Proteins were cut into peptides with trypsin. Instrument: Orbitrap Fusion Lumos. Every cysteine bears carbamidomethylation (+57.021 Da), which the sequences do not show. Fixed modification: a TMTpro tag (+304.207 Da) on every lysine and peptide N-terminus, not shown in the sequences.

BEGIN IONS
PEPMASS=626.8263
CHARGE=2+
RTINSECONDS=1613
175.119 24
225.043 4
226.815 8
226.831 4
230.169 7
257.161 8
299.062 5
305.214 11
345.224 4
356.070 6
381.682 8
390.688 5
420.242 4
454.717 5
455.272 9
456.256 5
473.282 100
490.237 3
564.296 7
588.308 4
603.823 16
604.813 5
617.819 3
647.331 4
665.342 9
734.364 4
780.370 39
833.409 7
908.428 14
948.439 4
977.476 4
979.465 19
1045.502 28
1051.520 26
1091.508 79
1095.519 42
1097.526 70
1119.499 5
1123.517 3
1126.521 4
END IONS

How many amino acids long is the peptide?
The peptide has 9 residues.

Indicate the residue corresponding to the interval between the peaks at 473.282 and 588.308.
The difference is 115.026, which corresponds to aspartate (D), residue mass 115.027.

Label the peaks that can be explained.
y1: 175.119
y3: 345.224
y4: 473.282
y5: 588.308
y8: 833.409
b1: 420.242
b3: 564.296
b4: 665.342
b5: 780.370
b6: 908.428
b7: 979.465
y2-NH3: 257.161
y4-H2O: 455.272
y4-NH3: 456.256
b4-H2O: 647.331
p-H2O++: 617.819
whole tag: 305.214

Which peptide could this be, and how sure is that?
S[Formyl]GSTDQAVR (prob. 90%)